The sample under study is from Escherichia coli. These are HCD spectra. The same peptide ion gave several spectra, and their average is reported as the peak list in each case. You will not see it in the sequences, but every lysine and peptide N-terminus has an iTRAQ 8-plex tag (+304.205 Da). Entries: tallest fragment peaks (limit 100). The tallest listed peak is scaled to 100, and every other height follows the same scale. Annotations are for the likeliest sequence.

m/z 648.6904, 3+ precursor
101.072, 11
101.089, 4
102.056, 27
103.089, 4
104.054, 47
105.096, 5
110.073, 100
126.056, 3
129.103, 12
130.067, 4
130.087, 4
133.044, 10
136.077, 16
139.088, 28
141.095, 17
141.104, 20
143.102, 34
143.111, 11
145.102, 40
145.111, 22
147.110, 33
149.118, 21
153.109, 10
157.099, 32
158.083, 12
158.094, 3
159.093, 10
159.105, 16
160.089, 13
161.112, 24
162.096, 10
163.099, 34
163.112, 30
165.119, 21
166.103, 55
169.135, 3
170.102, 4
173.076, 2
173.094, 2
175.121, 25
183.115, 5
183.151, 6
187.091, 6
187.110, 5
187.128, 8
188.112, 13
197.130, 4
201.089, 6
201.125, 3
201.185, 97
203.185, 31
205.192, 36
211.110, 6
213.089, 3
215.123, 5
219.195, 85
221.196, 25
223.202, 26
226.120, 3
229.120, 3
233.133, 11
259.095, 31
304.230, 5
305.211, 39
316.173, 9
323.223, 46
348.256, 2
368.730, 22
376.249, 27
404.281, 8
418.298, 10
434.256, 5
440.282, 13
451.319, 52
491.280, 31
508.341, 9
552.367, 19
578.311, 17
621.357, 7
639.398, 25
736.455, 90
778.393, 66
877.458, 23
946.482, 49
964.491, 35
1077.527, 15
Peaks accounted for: y1 at 451.319; y2 at 552.367; y3 at 639.398; y4 at 736.455; y4^2 at 368.730; b1 at 376.249; b2 at 491.280; b3 at 578.311; b5 at 778.393; b6 at 877.458; b7 at 964.491; b7-H2O at 946.482; b8-H2O at 1077.527; a1 at 348.256; immonium E at 102.056; immonium M at 104.054; intact tag at 305.211
Peptide: ADSAEVSMIPSTK (confidence 0.99)
Modified residues: only the fixed ones
Molecular formula: C69[13C]14H142N20[15N]2O28S
Cleavages seen: 10 of 12
From protein: Probable transcriptional regulatory protein YebC (yebC, P0A8A0)
Protein positions: 193-205
Species: Escherichia coli